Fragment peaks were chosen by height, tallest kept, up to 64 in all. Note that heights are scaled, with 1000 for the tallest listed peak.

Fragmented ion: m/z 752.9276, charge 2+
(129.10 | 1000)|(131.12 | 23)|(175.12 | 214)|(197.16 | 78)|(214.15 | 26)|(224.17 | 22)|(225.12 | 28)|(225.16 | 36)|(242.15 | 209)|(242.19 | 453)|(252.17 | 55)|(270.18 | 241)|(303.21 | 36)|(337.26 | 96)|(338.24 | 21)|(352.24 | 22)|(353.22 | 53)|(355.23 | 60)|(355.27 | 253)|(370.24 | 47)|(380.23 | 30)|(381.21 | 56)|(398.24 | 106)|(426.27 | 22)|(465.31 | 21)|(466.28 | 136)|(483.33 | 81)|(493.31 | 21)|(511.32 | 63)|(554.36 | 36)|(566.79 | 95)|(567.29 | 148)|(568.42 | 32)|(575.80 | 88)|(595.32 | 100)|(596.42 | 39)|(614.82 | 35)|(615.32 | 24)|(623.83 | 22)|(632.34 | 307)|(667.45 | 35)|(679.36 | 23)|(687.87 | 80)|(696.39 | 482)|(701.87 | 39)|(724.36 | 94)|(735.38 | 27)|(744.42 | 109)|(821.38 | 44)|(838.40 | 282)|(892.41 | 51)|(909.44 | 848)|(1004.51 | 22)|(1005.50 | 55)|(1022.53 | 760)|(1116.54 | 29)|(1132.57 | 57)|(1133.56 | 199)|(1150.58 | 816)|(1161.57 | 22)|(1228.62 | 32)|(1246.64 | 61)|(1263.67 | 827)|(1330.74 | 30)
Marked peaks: 175.12 [y(1)], 214.15 [int IQ-CO], 224.17 [b(2)-H2O], 225.16 [b(2)-NH3], 242.15 [int IQ], 242.19 [b(2)], 303.21 [y(2)], 337.26 [b(3)-H2O], 338.24 [b(3)-NH3], 355.23 [int IQL], 355.27 [b(3)], 370.24 [int KIQ], 426.27 [int IQLA], 465.31 [b(4)-H2O], 466.28 [y(3)], 483.33 [b(4)], 566.79 [y(9)-H2O^2], 567.29 [y(9)-NH3^2], 568.42 [a(5)], 575.80 [y(9)^2], 595.32 [y(4)], 596.42 [b(5)], 623.83 [y(10)-NH3^2], 632.34 [y(10)^2], 667.45 [b(6)], 687.87 [y(11)-NH3^2], 696.39 [y(11)^2], 724.36 [y(5)], 744.42 [prec-NH3^2], 821.38 [y(6)-NH3], 838.40 [y(6)], 892.41 [y(7)-NH3], 909.44 [y(7)], 1004.51 [y(8)-H2O], 1005.50 [y(8)-NH3], 1022.53 [y(8)], 1132.57 [y(9)-H2O], 1133.56 [y(9)-NH3], 1150.58 [y(9)], 1246.64 [y(10)-NH3], 1263.67 [y(10)], 1330.74 [b(11)]
Interpretation: IKIQLANEEYKR, 99%
Molecular formula: C67H113N19O20
Intensity explained: 78%
Bonds covered: 11 of 11
Observed mass: 1503.841 Da
Residues the ladder does not order: none

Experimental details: Sample conditions: run type: standard. Acquired with HCD fragmentation. No biological sample was used; the peptides were synthesised.